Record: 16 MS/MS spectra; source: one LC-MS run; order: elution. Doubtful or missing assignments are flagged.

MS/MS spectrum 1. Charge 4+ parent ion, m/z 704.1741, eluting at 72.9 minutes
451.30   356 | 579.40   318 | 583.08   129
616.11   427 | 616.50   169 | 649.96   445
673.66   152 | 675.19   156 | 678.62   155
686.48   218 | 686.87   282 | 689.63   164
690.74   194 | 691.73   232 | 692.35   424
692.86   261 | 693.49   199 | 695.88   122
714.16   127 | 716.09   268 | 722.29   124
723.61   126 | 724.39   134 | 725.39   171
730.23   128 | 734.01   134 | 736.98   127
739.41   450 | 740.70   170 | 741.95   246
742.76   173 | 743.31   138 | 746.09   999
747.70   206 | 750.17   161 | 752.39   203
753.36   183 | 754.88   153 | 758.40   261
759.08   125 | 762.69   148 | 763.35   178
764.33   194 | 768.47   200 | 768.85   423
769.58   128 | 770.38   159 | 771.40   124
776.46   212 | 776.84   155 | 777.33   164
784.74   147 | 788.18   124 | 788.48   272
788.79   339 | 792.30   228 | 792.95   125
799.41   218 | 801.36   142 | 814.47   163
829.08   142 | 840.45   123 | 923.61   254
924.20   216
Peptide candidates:
1. (tmtpro)-RPNK(tmtpro)PLFTALVTQC(cam)QK(tmtpro), probability 0.90
Annotated peaks: y1 at 451.30, y2 at 579.40, b11+++ at 616.11, b12+++ at 649.96, y3 at 739.41, b14+++ at 746.09, b15+++ at 788.79, b11++ at 923.61

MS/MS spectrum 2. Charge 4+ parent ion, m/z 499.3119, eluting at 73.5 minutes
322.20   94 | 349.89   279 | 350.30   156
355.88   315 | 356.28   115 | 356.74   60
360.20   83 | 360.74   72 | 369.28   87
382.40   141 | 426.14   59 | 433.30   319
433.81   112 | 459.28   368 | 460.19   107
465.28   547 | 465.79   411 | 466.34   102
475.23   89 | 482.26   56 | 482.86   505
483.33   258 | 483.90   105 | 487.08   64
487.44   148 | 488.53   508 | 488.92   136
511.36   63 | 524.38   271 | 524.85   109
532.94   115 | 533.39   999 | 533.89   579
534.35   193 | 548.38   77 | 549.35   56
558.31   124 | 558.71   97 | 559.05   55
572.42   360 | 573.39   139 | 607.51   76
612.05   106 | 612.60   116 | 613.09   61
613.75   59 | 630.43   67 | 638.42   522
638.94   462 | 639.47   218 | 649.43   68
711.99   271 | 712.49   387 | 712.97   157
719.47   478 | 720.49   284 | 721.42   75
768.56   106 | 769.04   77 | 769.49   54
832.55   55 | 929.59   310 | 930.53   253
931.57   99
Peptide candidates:
1. (tmtpro)-K(tmtpro)QVTPLFIHFR, probability 0.99
Annotated peaks: y2 at 322.20, y5++ at 360.20, b1++ at 369.28, b2++ at 433.30, y3 at 459.28, y3 isotope at 460.19, y7++ at 465.28, b3++ at 482.86, b4++ at 533.39, b9+++ at 558.71, y4 at 572.42, y4 isotope at 573.39, b6++ at 638.42, b7++ at 711.99, y5 at 719.47, y5 isotope at 720.49, b8++ at 768.56, y6 at 832.55, y7 at 929.59

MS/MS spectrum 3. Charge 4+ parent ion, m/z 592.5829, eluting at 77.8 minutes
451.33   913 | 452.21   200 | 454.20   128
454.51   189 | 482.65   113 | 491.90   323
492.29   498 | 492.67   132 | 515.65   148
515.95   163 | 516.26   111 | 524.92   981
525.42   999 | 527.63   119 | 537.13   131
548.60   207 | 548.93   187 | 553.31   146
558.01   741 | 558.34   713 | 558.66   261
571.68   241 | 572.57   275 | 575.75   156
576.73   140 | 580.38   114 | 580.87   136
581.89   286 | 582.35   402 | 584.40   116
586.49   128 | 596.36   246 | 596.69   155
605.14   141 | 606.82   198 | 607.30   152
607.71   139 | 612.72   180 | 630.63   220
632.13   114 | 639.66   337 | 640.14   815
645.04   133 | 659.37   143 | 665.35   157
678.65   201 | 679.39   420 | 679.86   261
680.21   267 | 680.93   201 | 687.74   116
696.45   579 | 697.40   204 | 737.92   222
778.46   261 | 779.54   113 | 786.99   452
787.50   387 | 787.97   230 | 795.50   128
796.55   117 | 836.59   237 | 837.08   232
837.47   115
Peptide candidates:
1. (tmtpro)-YREWHHFLVVNMK(tmtpro), probability 0.98
Annotated peaks: y1 at 451.33, y1 isotope at 452.21, y2 at 582.35, b6++ or b2-NH3 at 607.30, y3 at 696.45, y3 isotope at 697.40, b9++ at 786.99, y4 at 795.50, b10++ at 836.59

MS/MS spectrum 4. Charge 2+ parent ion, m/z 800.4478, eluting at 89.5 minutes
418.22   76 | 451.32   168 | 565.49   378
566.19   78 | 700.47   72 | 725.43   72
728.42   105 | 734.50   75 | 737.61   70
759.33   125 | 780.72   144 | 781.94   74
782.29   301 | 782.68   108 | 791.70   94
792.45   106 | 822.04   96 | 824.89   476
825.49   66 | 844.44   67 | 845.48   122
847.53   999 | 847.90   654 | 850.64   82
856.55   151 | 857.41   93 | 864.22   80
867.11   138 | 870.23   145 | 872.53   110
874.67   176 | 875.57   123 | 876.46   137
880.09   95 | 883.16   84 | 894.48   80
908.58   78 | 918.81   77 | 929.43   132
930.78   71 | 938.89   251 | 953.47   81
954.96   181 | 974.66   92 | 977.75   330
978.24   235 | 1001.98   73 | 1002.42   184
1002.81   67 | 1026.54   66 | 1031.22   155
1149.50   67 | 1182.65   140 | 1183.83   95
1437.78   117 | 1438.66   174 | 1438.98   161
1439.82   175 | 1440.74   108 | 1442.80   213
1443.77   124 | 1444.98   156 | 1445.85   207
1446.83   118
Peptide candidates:
1. (tmtpro)-LC(cam)FFYNK(tmtpro), probability 0.90
Annotated peaks: b1 at 418.22, y1 at 451.32, y2 at 565.49, b3 at 725.43, y3 at 728.42, parent-H2O++ at 791.70, a4 at 844.44, b4 at 872.53, b6 at 1149.50, y6 at 1182.65, y6 isotope at 1183.83

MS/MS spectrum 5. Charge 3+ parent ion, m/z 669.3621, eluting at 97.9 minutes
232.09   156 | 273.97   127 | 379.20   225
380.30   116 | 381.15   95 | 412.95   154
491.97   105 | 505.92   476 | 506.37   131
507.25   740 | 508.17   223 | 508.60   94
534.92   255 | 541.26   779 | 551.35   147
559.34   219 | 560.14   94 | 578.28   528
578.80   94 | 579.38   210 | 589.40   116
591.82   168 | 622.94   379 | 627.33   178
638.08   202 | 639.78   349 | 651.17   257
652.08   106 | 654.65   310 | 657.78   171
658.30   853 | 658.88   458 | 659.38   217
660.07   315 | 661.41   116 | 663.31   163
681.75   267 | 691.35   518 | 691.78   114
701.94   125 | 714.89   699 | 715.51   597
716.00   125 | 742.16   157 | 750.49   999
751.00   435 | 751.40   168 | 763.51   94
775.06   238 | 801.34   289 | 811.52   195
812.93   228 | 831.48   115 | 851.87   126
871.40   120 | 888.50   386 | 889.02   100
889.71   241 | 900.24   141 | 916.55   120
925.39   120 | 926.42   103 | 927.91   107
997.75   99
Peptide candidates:
1. (tmtpro)-SYTVAIAAYALAQM(ox)GR, probability 0.90
Annotated peaks: y2 at 232.09, y3 at 379.20, y4 at 507.25, y4 isotope at 508.17, b8++ at 541.26, y5 at 578.28, b9++ at 622.94, b10++ at 658.30, y6 at 691.35, b11++ at 714.89, b12++ at 750.49, b15++ at 916.55, y8 at 925.39

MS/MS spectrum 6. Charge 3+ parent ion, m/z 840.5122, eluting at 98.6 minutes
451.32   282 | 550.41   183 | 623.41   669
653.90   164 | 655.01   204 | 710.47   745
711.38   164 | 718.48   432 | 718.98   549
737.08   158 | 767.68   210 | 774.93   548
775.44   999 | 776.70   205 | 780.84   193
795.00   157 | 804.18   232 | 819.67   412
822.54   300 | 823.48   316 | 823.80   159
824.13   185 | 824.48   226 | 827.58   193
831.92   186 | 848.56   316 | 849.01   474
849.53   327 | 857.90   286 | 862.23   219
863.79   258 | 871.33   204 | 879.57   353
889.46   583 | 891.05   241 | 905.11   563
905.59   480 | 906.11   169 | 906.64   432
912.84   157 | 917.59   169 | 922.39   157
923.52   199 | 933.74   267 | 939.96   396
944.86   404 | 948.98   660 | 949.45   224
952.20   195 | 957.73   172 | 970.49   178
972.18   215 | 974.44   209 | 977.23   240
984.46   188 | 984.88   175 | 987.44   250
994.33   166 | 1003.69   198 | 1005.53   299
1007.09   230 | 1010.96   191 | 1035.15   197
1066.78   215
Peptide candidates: not identified

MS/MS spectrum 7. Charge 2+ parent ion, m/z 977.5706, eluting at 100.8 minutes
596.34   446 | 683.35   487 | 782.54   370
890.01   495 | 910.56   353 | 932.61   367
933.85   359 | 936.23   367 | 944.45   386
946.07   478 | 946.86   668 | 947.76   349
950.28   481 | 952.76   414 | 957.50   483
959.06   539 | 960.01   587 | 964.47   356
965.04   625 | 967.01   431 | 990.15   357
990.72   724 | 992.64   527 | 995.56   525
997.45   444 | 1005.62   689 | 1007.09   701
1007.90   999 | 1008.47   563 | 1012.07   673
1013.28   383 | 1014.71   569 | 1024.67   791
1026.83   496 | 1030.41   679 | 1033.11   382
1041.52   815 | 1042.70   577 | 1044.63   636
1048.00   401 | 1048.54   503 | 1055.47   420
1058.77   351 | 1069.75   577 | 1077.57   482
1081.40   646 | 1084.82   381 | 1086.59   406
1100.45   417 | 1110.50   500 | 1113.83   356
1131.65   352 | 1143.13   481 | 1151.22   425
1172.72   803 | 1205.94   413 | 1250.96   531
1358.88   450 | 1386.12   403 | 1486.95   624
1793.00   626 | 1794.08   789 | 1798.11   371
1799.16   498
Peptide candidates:
1. (tmtpro)-YGASVQGSVLSLSLLR, probability 0.90
Annotated peaks: b3 at 596.34, b4 at 683.35, b5 at 782.54, b6 at 910.56, y10 at 1044.63, y11 at 1172.72, y13 at 1358.88, y15 at 1486.95

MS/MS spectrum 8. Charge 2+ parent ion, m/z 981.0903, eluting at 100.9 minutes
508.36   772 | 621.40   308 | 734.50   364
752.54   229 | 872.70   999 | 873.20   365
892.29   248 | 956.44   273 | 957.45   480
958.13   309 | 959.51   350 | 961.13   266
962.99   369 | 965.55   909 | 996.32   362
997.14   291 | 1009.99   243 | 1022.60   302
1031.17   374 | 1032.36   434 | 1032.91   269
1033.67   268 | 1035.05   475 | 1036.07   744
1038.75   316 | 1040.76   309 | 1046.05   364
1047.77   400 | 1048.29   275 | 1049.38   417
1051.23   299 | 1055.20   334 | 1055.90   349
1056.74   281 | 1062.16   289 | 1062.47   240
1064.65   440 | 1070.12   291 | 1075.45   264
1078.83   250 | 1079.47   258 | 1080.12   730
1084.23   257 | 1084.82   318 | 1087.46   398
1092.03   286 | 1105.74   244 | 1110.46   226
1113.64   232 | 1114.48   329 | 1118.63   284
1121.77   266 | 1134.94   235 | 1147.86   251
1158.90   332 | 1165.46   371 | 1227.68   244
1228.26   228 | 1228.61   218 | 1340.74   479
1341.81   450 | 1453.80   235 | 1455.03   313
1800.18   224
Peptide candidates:
1. (tmtpro)-ATFQAYQILIGK(tmtpro), probability 0.90
Annotated peaks: y2 at 508.36, y3 at 621.40, y4 at 734.50, b4 at 752.54, b7 at 1114.48, y7-NH3 at 1121.77, b8 at 1227.68, b9 at 1340.74, b9 isotope at 1341.81, b10 at 1453.80

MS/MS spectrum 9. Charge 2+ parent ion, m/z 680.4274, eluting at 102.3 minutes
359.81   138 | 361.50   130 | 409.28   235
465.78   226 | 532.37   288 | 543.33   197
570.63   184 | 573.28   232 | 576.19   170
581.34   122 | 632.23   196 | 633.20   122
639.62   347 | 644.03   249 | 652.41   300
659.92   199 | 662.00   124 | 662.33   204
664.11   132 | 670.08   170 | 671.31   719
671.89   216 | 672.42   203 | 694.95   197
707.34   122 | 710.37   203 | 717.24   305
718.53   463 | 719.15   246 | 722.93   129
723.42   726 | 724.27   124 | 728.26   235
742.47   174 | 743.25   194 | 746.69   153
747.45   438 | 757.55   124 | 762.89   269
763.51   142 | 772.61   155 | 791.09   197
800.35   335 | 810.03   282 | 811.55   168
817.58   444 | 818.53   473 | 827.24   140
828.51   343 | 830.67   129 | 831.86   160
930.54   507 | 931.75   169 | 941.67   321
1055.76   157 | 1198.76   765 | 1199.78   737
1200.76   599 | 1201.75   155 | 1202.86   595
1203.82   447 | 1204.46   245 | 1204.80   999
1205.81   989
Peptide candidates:
1. (tmtpro)-NLWVLVVGR, probability 0.98
Annotated peaks: b2 at 532.37, y5 at 543.33, parent-H2O++ at 671.31, b3 at 718.53, y7-NH3 at 811.55, b4 at 817.58, y7 at 828.51, b5 at 930.54, y8 at 941.67

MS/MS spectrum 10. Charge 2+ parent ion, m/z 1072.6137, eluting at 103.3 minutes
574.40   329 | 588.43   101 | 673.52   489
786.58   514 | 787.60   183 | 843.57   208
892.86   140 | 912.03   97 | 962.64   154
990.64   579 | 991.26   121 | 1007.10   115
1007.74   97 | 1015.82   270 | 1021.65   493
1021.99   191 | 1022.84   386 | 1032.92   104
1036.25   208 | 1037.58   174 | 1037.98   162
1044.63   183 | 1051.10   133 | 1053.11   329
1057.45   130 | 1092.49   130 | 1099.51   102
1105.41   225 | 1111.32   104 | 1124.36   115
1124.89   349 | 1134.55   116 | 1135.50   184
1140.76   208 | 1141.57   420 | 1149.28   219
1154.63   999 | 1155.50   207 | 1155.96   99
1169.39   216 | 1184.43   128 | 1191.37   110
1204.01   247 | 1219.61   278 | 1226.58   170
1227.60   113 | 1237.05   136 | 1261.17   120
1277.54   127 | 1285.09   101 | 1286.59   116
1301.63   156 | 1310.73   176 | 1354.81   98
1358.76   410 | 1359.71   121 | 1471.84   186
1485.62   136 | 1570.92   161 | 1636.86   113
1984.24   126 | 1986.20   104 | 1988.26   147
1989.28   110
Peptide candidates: not identified

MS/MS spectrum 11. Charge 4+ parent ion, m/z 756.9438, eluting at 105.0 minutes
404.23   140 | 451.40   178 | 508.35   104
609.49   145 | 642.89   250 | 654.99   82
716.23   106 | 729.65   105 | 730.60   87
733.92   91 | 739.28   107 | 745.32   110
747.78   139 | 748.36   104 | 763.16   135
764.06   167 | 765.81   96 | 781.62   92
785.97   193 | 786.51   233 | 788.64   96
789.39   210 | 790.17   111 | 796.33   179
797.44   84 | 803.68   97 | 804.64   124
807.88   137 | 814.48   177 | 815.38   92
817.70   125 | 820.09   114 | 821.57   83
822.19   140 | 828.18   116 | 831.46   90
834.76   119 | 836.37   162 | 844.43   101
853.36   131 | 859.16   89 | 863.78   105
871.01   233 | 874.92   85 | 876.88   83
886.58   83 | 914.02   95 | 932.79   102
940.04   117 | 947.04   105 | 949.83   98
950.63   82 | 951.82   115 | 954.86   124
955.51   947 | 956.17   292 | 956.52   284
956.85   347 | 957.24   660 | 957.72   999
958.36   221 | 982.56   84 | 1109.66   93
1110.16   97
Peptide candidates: unassigned

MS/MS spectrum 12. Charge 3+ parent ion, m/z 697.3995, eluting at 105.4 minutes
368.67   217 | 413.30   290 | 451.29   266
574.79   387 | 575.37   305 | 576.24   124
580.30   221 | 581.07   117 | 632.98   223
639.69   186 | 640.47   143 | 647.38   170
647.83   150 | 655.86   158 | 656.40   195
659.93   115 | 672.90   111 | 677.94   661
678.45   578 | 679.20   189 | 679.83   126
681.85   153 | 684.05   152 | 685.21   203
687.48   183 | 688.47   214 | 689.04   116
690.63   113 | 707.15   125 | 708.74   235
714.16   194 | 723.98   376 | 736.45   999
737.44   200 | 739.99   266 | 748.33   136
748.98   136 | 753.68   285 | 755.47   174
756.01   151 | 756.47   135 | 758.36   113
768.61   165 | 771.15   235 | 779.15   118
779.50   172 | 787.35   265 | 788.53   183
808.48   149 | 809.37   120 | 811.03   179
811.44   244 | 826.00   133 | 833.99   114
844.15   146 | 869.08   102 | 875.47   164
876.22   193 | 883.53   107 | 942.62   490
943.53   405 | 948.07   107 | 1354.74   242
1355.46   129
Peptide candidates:
1. (tmtpro)-TILFYPWEPTSK(tmtpro), probability 0.90
Annotated peaks: y1 at 451.29, y7++ at 574.79, y8++ at 656.40, b8++ at 677.94, y4 at 736.45, y4 isotope at 737.44, b4 at 779.50, b5 at 942.62, b8 at 1354.74

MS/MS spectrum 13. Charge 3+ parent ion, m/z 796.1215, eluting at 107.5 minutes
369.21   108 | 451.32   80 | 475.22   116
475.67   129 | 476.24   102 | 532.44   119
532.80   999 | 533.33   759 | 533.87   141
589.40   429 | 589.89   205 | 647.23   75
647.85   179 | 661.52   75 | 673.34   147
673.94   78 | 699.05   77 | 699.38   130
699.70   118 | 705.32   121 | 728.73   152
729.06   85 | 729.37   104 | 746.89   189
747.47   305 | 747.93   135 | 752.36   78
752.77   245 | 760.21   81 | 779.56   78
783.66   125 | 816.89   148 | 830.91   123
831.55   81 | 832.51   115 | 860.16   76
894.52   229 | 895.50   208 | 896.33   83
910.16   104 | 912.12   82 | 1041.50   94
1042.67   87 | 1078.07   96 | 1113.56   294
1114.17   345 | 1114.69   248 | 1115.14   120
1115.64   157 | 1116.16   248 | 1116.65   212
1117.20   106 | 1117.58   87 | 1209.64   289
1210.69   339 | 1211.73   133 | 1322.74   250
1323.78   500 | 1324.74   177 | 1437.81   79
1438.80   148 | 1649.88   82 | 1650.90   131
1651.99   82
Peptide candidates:
1. (tmtpro)-K(tmtpro)PDDLPAFPLFSAFGR, probability 0.90
Annotated peaks: b1++ at 369.21, b3++ at 475.67, b4++ at 532.80, b5++ at 589.40, b7++ at 673.34, b8++ at 746.89, y7-H2O at 779.56, y8 at 894.52, y9 at 1041.50, b14++ at 1078.07, y11 at 1209.64, y12 at 1322.74, y13 at 1437.81, y15 at 1649.88

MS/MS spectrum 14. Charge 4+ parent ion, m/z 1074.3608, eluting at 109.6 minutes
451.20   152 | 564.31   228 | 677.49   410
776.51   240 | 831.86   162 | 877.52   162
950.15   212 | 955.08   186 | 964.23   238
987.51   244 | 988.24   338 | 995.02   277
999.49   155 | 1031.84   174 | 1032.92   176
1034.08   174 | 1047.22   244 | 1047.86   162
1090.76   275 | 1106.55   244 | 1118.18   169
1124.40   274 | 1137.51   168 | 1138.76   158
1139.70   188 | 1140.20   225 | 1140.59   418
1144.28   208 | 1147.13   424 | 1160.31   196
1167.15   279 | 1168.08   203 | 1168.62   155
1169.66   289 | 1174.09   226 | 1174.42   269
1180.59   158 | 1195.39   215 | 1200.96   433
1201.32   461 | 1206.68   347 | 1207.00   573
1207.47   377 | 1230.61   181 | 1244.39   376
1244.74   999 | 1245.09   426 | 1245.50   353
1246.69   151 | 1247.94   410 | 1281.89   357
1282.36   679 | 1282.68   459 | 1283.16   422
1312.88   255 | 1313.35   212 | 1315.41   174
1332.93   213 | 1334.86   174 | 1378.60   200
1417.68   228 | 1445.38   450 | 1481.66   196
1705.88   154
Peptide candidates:
1. (tmtpro)-RPVK(tmtpro)ENFLHMSVQSDDALLGNPVNFTVILK(tmtpro), probability 0.90
Annotated peaks: y1 at 451.20, y2 at 564.31, y3 at 677.49, y4 at 776.51, y5 at 877.52, y24+++ at 988.24, y7 at 1138.76, b25+++ at 1140.20, y19++ at 1174.42, b27+++ at 1207.00, b28+++ at 1244.74, b17++ at 1282.36, b6 at 1332.93, y9 at 1334.86, y24++ at 1481.66

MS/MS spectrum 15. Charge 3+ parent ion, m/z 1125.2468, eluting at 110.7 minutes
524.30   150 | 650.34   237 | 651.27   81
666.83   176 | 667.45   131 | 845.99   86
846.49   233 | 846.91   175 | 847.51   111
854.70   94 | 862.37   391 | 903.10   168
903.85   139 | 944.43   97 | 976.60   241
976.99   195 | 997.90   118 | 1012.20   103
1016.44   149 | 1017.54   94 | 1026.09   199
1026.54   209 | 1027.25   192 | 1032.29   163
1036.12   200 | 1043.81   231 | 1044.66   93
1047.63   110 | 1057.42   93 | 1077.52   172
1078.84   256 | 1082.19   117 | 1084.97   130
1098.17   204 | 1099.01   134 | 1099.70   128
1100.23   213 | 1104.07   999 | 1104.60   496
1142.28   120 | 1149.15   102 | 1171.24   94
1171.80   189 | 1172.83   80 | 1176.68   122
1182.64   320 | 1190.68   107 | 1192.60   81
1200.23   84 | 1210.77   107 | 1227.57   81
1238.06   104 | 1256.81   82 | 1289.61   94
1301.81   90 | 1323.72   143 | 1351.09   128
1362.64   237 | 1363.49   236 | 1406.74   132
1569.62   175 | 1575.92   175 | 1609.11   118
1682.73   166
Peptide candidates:
1. (tmtpro)-YFK(tmtpro)PGMPFDLM(ox)VFVTNPDGSPAYR, probability 0.90
Annotated peaks: b3++ at 524.30, y6 at 650.34, y6 isotope at 651.27, b6++ at 666.83, b9++ at 846.49, y8 at 862.37, b10++ at 903.10, b11++ or y9 at 976.60, b12++ at 1026.54, b3 at 1047.63, y10 at 1077.52, b13++ at 1099.70, b14++ at 1149.15, y11 at 1176.68, b15-H2O++ at 1190.68, b16++ at 1256.81, y12 at 1323.72, b18++ at 1362.64, y14 at 1569.62, y15 at 1682.73

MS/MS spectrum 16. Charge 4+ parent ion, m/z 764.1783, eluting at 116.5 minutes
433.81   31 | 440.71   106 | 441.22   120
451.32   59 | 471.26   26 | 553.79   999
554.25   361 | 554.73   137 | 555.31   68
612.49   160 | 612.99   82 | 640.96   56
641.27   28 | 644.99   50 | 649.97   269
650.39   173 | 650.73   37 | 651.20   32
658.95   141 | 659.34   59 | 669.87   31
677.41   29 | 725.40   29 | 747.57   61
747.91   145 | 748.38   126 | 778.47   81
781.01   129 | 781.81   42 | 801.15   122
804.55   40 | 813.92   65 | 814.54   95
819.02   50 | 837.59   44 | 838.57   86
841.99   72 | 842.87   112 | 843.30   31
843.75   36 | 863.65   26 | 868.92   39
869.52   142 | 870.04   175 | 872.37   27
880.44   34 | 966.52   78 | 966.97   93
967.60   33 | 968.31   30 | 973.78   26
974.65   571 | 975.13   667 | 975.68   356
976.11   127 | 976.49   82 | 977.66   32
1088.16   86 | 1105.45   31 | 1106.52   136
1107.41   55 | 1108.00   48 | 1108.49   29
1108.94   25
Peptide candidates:
1. (tmtpro)-AVVHGILM(ox)GVPVPFPIPEPDGC(cam)K(tmtpro), probability 0.90
Annotated peaks: y5++ at 440.71, y1 at 451.32, y7++ at 553.79, y3-H2O at 650.39, y9++ at 658.95, b12++ at 747.91, y11++ at 781.01, b14++ at 869.52, y5 at 880.44, b16++ at 974.65, y7 at 1106.52, y7 isotope at 1107.41

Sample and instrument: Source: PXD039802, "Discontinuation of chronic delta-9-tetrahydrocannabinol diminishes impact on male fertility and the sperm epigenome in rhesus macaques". Sampled organism(s): Macaca mulatta. Sample details: run type: fraction series; material: seminal fluid; mixed conditions: pre-THC, moderate THC, heavy THC and post-discontinuation samples plus pooled reference. Enzyme used for proteolysis: trypsin. The instrument used was Orbitrap Fusion. Fragment m/z values are accurate only to about 0.5.